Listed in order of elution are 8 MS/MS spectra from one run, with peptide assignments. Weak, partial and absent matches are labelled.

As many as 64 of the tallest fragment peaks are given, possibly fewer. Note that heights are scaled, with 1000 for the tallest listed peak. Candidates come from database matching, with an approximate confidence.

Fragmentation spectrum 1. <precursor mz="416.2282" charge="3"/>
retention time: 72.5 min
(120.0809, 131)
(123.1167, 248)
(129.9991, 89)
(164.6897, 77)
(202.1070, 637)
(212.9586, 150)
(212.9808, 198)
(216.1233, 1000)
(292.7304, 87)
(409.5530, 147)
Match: none found

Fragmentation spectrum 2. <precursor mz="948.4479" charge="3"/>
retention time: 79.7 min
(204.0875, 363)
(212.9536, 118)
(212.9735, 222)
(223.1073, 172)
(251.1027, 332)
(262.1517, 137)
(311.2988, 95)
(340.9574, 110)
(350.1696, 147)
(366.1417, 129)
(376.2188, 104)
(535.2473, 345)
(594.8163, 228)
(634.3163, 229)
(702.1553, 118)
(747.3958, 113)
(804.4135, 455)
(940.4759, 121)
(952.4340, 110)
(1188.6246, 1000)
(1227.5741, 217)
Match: SYVSEPELATFSGDTAPSSLGLVGSESR
Confidence: 0.90
Other candidates: none close
Elemental formula: C122H191N31O47
Mass error: -10.2 ppm
Backbone bonds with an ion: 8 of 27
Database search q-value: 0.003
Protein match: Pleckstrin homology domain-containing family A member 7 (PLEKHA7, A0A3Q1LRZ5)
Protein positions: 1019-1046
Residues whose order the peaks leave open: S1-Y2, S4-A16, P17-L20, G24-E26, S27-R28
Labelled peaks:
(204.0875, 363) = unassigned
(212.9536, 118) = unassigned
(212.9735, 222) = unassigned
(223.1073, 172) = a2
(251.1027, 332) = b2
(262.1517, 137) = y2
(311.2988, 95) = unassigned
(340.9574, 110) = unassigned
(350.1696, 147) = b3
(366.1417, 129) = unassigned
(376.2188, 104) = unassigned
(535.2473, 345) = y5
(594.8163, 228) = y12 2+
(634.3163, 229) = y6
(702.1553, 118) = unassigned
(747.3958, 113) = y7
(804.4135, 455) = y8
(940.4759, 121) = unassigned
(952.4340, 110) = unassigned
(1188.6246, 1000) = y12
(1227.5741, 217) = unassigned

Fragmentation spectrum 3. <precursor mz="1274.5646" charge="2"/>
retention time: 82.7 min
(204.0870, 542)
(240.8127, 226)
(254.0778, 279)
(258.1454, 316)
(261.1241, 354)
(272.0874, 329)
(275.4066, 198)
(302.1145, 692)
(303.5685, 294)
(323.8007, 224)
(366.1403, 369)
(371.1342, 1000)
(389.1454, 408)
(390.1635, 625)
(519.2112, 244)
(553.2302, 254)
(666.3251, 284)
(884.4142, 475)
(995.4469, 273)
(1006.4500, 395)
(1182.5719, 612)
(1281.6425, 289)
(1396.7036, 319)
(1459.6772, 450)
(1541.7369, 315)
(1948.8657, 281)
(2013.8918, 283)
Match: DWSFPYEYNYGLQGGM[Oxidation]SFLEK with an M+1 precursor
Confidence: 0.90
Other candidates: none close
Elemental formula: C119H159N25O36S
Backbone bonds with an ion: 6 of 20
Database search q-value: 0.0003
Protein match: Atlastin GTPase 3 (ATL3, A0AAA9TZB6)
Protein positions: 295-315
Residues whose order the peaks leave open: D1-W2, P5-Y8, N9-Y10, G11-Q13, G14-K21
Labelled peaks:
(204.0870, 542) = unassigned
(240.8127, 226) = unassigned
(254.0778, 279) = unassigned
(258.1454, 316) = y2-H2O
(261.1241, 354) = internal-PY
(272.0874, 329) = unassigned
(275.4066, 198) = unassigned
(302.1145, 692) = b2
(303.5685, 294) = unassigned
(323.8007, 224) = unassigned
(366.1403, 369) = unassigned
(371.1342, 1000) = b3-H2O
(389.1454, 408) = b3
(390.1635, 625) = internal-PYE
(519.2112, 244) = unassigned
(553.2302, 254) = internal-PYEY
(666.3251, 284) = unassigned
(884.4142, 475) = y8
(995.4469, 273) = y9-NH3
(1006.4500, 395) = y17 2+
(1182.5719, 612) = y11
(1281.6425, 289) = y12-CH4SO
(1396.7036, 319) = unassigned
(1459.6772, 450) = y13
(1541.7369, 315) = unassigned
(1948.8657, 281) = unassigned
(2013.8918, 283) = unassigned

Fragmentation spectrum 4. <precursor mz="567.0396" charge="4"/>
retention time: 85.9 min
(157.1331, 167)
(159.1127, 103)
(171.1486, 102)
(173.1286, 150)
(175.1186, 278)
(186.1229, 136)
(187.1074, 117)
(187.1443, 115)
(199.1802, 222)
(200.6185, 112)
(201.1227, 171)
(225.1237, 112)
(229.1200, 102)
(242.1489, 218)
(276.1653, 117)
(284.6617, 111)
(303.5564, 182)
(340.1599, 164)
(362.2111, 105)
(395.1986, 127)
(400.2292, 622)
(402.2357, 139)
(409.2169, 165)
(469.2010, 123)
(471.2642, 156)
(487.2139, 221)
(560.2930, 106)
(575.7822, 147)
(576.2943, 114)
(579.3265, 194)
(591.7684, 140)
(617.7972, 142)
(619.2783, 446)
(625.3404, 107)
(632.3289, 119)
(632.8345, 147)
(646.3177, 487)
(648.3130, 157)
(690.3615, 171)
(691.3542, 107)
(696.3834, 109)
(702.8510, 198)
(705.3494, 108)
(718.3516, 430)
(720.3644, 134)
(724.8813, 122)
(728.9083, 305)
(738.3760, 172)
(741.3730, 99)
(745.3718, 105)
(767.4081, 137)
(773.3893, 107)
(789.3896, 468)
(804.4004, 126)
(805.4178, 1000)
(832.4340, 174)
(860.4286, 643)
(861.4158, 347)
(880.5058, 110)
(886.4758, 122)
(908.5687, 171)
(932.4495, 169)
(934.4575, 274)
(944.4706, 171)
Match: REEGFVAALGDGKEPEGIFSR with an M+1 precursor
Confidence: 0.99
Other candidates: none close
Elemental formula: C99H154N28O33
Backbone bonds with an ion: 12 of 20
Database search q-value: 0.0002
Protein match: Large ribosomal subunit protein bL20m (MRPL20, Q2TBR2)
Protein positions: 124-144
Residues whose order the peaks leave open: R1-F5, G12-K13, P15-E16, G17-I18, F19-S20
Labelled peaks:
(157.1331, 167) = unassigned
(159.1127, 103) = unassigned
(171.1486, 102) = unassigned
(173.1286, 150) = unassigned
(175.1186, 278) = y1
(186.1229, 136) = internal-GK
(187.1074, 117) = unassigned
(187.1443, 115) = unassigned
(199.1802, 222) = unassigned
(200.6185, 112) = unassigned
(201.1227, 171) = unassigned
(225.1237, 112) = unassigned
(229.1200, 102) = unassigned
(242.1489, 218) = internal-VAA
(276.1653, 117) = unassigned
(284.6617, 111) = unassigned
(303.5564, 182) = unassigned
(340.1599, 164) = unassigned
(362.2111, 105) = unassigned
(395.1986, 127) = b7 2+
(400.2292, 622) = unassigned
(402.2357, 139) = unassigned
(409.2169, 165) = y3
(469.2010, 123) = unassigned
(471.2642, 156) = unassigned
(487.2139, 221) = unassigned
(560.2930, 106) = y10 2+
(575.7822, 147) = unassigned
(576.2943, 114) = unassigned
(579.3265, 194) = y5
(591.7684, 140) = unassigned
(617.7972, 142) = y11 2+
(619.2783, 446) = b5
(625.3404, 107) = unassigned
(632.3289, 119) = unassigned
(632.8345, 147) = unassigned
(646.3177, 487) = y12 2+
(648.3130, 157) = unassigned
(690.3615, 171) = y6-H2O
(691.3542, 107) = y6-NH3
(696.3834, 109) = unassigned
(702.8510, 198) = y13 2+
(705.3494, 108) = unassigned
(718.3516, 430) = b6
(720.3644, 134) = unassigned
(724.8813, 122) = unassigned
(728.9083, 305) = unassigned
(738.3760, 172) = y14 2+
(741.3730, 99) = unassigned
(745.3718, 105) = unassigned
(767.4081, 137) = unassigned
(773.3893, 107) = unassigned
(789.3896, 468) = b7
(804.4004, 126) = unassigned
(805.4178, 1000) = y7
(832.4340, 174) = a8
(860.4286, 643) = b8
(861.4158, 347) = unassigned
(880.5058, 110) = unassigned
(886.4758, 122) = unassigned
(908.5687, 171) = unassigned
(932.4495, 169) = unassigned
(934.4575, 274) = y8
(944.4706, 171) = unassigned

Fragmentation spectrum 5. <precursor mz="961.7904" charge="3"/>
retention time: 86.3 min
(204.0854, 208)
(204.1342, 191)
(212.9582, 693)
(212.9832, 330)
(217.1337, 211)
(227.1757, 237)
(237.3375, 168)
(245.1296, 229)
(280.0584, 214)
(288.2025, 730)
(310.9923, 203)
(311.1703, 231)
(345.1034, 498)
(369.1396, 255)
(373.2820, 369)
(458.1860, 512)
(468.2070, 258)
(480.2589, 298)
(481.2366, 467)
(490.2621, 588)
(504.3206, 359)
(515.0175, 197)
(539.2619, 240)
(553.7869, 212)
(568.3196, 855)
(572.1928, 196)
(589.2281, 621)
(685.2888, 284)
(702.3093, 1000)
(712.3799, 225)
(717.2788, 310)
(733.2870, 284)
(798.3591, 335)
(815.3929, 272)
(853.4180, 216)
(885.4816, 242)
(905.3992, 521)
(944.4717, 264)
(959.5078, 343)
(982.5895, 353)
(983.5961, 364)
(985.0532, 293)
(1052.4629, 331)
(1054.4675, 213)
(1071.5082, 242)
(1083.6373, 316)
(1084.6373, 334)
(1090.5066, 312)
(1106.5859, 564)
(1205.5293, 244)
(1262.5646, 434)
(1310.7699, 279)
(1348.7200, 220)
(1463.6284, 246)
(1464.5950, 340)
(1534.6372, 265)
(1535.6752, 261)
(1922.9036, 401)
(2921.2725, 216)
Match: GTRPGVPFFFLEASDGDEPGTTN[Deamidated]SDLR
Confidence: 0.85
Other candidates: something unlisted, 0.15
Elemental formula: C126H187N33O45
Mass error: +4.7 ppm
Backbone bonds with an ion: 11 of 26
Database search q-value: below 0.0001
Protein match: Cadherin-16 (CDH16, Q5E9G7)
Protein positions: 138-164
Residues whose order the peaks leave open: G1-V6, P7-F9, L11-E12, S14-D15, P19-N23, S24-D25, L26-R27
Labelled peaks:
(204.0854, 208) = unassigned
(204.1342, 191) = unassigned
(212.9582, 693) = unassigned
(212.9832, 330) = unassigned
(217.1337, 211) = unassigned
(227.1757, 237) = unassigned
(237.3375, 168) = unassigned
(245.1296, 229) = unassigned
(280.0584, 214) = unassigned
(288.2025, 730) = y2
(310.9923, 203) = unassigned
(311.1703, 231) = unassigned
(345.1034, 498) = unassigned
(369.1396, 255) = unassigned
(373.2820, 369) = unassigned
(458.1860, 512) = unassigned
(468.2070, 258) = unassigned
(480.2589, 298) = b9 2+
(481.2366, 467) = y9 2+
(490.2621, 588) = y4
(504.3206, 359) = unassigned
(515.0175, 197) = unassigned
(539.2619, 240) = internal-PFFF
(553.7869, 212) = b10 2+
(568.3196, 855) = b6
(572.1928, 196) = unassigned
(589.2281, 621) = unassigned
(685.2888, 284) = unassigned
(702.3093, 1000) = unassigned
(712.3799, 225) = unassigned
(717.2788, 310) = unassigned
(733.2870, 284) = unassigned
(798.3591, 335) = unassigned
(815.3929, 272) = unassigned
(853.4180, 216) = unassigned
(885.4816, 242) = unassigned
(905.3992, 521) = unassigned
(944.4717, 264) = unassigned
(959.5078, 343) = b9
(982.5895, 353) = unassigned
(983.5961, 364) = unassigned
(985.0532, 293) = unassigned
(1052.4629, 331) = unassigned
(1054.4675, 213) = unassigned
(1071.5082, 242) = unassigned
(1083.6373, 316) = unassigned
(1084.6373, 334) = unassigned
(1090.5066, 312) = y10
(1106.5859, 564) = b10
(1205.5293, 244) = y11
(1262.5646, 434) = y12
(1310.7699, 279) = unassigned
(1348.7200, 220) = b12
(1463.6284, 246) = unassigned
(1464.5950, 340) = y14
(1534.6372, 265) = unassigned
(1535.6752, 261) = y15
(1922.9036, 401) = b18
(2921.2725, 216) = unassigned

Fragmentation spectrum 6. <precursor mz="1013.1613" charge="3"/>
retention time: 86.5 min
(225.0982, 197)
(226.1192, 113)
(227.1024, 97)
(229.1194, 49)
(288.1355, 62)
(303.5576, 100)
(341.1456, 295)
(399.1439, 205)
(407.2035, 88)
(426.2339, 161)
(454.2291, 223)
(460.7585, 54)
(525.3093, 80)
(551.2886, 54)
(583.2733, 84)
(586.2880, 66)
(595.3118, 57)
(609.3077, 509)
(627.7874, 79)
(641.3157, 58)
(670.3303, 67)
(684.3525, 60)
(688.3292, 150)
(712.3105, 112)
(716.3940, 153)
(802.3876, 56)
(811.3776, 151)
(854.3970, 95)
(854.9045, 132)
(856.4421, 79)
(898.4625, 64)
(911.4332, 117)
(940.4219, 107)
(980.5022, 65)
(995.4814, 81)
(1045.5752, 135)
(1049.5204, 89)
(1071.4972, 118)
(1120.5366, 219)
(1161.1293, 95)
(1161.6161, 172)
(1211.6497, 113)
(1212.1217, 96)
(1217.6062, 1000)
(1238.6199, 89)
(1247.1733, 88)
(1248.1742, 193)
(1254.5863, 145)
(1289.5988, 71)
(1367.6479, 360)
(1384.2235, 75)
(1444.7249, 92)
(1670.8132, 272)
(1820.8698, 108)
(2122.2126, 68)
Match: no peptide assigned

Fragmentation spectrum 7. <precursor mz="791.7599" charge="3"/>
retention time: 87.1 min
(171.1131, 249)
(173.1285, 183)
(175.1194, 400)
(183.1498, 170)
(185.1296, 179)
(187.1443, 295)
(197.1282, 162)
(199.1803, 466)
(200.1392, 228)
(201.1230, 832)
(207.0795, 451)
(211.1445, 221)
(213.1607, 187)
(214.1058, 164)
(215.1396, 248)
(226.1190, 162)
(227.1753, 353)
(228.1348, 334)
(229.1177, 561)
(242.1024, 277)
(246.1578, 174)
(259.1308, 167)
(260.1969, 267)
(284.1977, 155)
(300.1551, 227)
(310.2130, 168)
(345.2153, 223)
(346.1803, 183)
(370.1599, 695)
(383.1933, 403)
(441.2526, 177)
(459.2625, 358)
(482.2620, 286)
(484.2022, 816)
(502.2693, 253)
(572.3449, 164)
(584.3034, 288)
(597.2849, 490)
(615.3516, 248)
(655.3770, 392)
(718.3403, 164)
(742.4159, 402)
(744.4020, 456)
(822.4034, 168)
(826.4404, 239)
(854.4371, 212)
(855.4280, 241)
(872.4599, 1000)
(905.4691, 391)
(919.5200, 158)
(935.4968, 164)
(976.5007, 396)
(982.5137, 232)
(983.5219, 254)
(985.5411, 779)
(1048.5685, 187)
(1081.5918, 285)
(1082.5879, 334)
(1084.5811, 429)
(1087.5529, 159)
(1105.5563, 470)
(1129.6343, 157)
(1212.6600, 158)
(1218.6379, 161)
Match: IITMLPTSINAIEAYSGAN[Ammonia-loss]GILK
Confidence: 0.70
Other candidates: something unlisted, 0.30
Labelled peaks:
(171.1131, 249) = unassigned
(173.1285, 183) = unassigned
(175.1194, 400) = unassigned
(183.1498, 170) = unassigned
(185.1296, 179) = unassigned
(187.1443, 295) = y3 2+
(197.1282, 162) = unassigned
(199.1803, 466) = a2
(200.1392, 228) = unassigned
(201.1230, 832) = unassigned
(207.0795, 451) = unassigned
(211.1445, 221) = unassigned
(213.1607, 187) = unassigned
(214.1058, 164) = unassigned
(215.1396, 248) = unassigned
(226.1190, 162) = unassigned
(227.1753, 353) = b2
(228.1348, 334) = unassigned
(229.1177, 561) = unassigned
(242.1024, 277) = unassigned
(246.1578, 174) = unassigned
(259.1308, 167) = unassigned
(260.1969, 267) = y2
(284.1977, 155) = internal-GIL
(300.1551, 227) = unassigned
(310.2130, 168) = b3-H2O
(345.2153, 223) = unassigned
(346.1803, 183) = internal-ITM
(370.1599, 695) = unassigned
(383.1933, 403) = unassigned
(441.2526, 177) = b4-H2O
(459.2625, 358) = b4
(482.2620, 286) = unassigned
(484.2022, 816) = unassigned
(502.2693, 253) = unassigned
(572.3449, 164) = b5
(584.3034, 288) = internal-PTSINA
(597.2849, 490) = unassigned
(615.3516, 248) = unassigned
(655.3770, 392) = y7
(718.3403, 164) = unassigned
(742.4159, 402) = y8
(744.4020, 456) = unassigned
(822.4034, 168) = unassigned
(826.4404, 239) = unassigned
(854.4371, 212) = unassigned
(855.4280, 241) = unassigned
(872.4599, 1000) = unassigned
(905.4691, 391) = y9
(919.5200, 158) = unassigned
(935.4968, 164) = unassigned
(976.5007, 396) = y10
(982.5137, 232) = unassigned
(983.5219, 254) = unassigned
(985.5411, 779) = unassigned
(1048.5685, 187) = unassigned
(1081.5918, 285) = unassigned
(1082.5879, 334) = unassigned
(1084.5811, 429) = unassigned
(1087.5529, 159) = y11-H2O
(1105.5563, 470) = y11
(1129.6343, 157) = unassigned
(1212.6600, 158) = unassigned
(1218.6379, 161) = y12

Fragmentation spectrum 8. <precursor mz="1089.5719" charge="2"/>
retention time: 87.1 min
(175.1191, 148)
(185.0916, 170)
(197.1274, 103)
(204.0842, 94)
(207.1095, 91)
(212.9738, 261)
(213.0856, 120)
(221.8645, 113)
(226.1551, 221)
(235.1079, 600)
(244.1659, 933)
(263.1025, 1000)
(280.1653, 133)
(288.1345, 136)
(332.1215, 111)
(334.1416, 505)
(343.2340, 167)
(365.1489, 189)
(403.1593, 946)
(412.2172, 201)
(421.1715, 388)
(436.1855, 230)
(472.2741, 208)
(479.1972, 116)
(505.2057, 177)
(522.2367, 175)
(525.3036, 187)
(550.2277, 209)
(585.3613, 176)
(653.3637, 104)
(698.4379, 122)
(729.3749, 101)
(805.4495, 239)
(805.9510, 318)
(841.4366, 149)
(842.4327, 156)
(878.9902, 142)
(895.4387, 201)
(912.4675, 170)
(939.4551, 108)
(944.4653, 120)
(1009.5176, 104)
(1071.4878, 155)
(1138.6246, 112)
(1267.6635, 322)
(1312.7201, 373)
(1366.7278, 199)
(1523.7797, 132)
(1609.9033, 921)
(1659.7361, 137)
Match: DFASFPSINLQQMLIEVPK with an M+1 precursor
Confidence: 0.99
Other candidates: none close
Elemental formula: C100H157N23O29S
Backbone bonds with an ion: 10 of 18
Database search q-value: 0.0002
Protein match: Protein O-glucosyltransferase 3 (POGLUT3, A0ABI0NR43)
Protein positions: 227-245
Residues whose order the peaks leave open: D1-F2, P6-I8, N9-M13, P18-K19
Labelled peaks:
(175.1191, 148) = unassigned
(185.0916, 170) = internal-PS
(197.1274, 103) = internal-VP
(204.0842, 94) = unassigned
(207.1095, 91) = unassigned
(212.9738, 261) = unassigned
(213.0856, 120) = unassigned
(221.8645, 113) = unassigned
(226.1551, 221) = y2-H2O
(235.1079, 600) = a2
(244.1659, 933) = y2
(263.1025, 1000) = b2
(280.1653, 133) = unassigned
(288.1345, 136) = unassigned
(332.1215, 111) = unassigned
(334.1416, 505) = b3
(343.2340, 167) = y3
(365.1489, 189) = unassigned
(403.1593, 946) = b4-H2O
(412.2172, 201) = internal-PSIN
(421.1715, 388) = b4
(436.1855, 230) = unassigned
(472.2741, 208) = y4
(479.1972, 116) = unassigned
(505.2057, 177) = unassigned
(522.2367, 175) = unassigned
(525.3036, 187) = internal-PSINL
(550.2277, 209) = b5-H2O
(585.3613, 176) = y5
(653.3637, 104) = internal-PSINLQ
(698.4379, 122) = y6
(729.3749, 101) = unassigned
(805.4495, 239) = y14 2+
(805.9510, 318) = y14 2+ isotope
(841.4366, 149) = unassigned
(842.4327, 156) = unassigned
(878.9902, 142) = y15 2+
(895.4387, 201) = unassigned
(912.4675, 170) = unassigned
(939.4551, 108) = unassigned
(944.4653, 120) = unassigned
(1009.5176, 104) = unassigned
(1071.4878, 155) = unassigned
(1138.6246, 112) = unassigned
(1267.6635, 322) = unassigned
(1312.7201, 373) = y11
(1366.7278, 199) = unassigned
(1523.7797, 132) = unassigned
(1609.9033, 921) = y14
(1659.7361, 137) = unassigned

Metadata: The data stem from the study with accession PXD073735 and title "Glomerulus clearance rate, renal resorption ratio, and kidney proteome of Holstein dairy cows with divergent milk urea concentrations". The sample is from Bos taurus. The study asks why Holstein dairy cows with high milk urea concentrations have lower renal clearance of urea, uric acid and creatinine. It compares renal clearance and the kidney cortex and medulla proteome of 9 high-milk-urea cows with 9 low-milk-urea cows kept on the same diet. Conditions of this sample: strain: German Holstein; material: kidney cortex and medulla; medium: total mixed ration, 15% crude protein. The proteins had been digested by trypsin. Spectra were acquired on Q Exactive HF.